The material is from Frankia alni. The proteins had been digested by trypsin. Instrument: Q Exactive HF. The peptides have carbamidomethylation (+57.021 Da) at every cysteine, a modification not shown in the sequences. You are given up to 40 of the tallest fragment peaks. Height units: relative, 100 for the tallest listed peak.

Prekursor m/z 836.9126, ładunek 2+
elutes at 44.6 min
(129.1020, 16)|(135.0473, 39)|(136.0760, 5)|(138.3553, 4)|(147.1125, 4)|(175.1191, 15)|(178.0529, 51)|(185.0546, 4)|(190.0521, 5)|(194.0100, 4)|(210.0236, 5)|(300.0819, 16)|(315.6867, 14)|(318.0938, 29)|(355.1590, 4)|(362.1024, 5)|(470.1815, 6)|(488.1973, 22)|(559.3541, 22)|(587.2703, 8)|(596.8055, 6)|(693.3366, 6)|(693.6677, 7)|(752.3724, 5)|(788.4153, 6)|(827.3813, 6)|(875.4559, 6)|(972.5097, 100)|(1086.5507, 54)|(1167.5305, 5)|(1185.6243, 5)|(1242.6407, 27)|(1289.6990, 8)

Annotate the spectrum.
- 175.1191: y1 +R
- 559.3541: y5
- 875.4559: y8 +SND
- 972.5097: y9 +P
- 1086.5507: y10 +N
- 1185.6243: y11 +V
- 1242.6407: y12 +G
- 318.0938: b3 +DSD
- 488.1973: b5 +LG
- 587.2703: b6 +V
- 185.0546: b2-H2O
- 300.0819: b3-H2O

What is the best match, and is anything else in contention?
DSDLGVNPSNDGTIIR - 0.99

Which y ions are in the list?
y1, y5, y8, y9, y10, y11 and y12.

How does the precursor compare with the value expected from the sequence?
Calculated m/z: 836.9105; error: +2.5 ppm.